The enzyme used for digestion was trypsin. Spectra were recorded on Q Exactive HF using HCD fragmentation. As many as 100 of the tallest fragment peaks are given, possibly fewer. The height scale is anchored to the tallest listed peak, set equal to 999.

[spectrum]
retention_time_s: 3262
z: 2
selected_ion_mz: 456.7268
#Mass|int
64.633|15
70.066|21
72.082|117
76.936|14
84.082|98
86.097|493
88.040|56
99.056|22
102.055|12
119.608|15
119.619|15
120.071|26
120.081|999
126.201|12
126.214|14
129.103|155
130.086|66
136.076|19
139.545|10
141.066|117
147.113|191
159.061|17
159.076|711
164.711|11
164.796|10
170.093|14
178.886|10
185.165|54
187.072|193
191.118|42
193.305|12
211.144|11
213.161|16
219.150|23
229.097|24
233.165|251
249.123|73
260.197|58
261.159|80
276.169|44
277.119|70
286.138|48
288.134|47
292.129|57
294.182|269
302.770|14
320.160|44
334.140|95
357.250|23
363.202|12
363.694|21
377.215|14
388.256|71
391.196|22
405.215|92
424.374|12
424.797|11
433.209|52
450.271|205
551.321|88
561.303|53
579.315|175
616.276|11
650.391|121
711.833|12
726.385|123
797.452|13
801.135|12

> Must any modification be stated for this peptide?
Modifications to report: none.

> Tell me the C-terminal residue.
That is lysine (K).

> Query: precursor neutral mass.
That works out to 911.439 Da: (m/z − 1.00728) × 2.

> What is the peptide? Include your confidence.
DAFEGVFK [99%]

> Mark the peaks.
72.082: imm(V); 84.082: imm(K-NH3); 88.040: a(1); 102.055: imm(E); 120.081: imm(F); 129.103: y(1)-H2O; 130.086: y(1)-NH3; 147.113: y(1); 159.076: a(2); 187.072: b(2); 249.123: int FE-CO; 276.169: y(2)-H2O; 277.119: int FE; 286.138: int EGV; 294.182: y(2); 334.140: b(3); 363.694: y(6)^2; 433.209: int FEGV; 450.271: y(4); 561.303: y(5)-H2O; 579.315: y(5); 726.385: y(6)
Further peaks fit a co-eluting peptide: LFVYGALK (2+), giving 260.197: y(2); 261.159: b(2); 388.256: y(4); 551.321: y(5); 650.391: y(6); 797.452: y(7)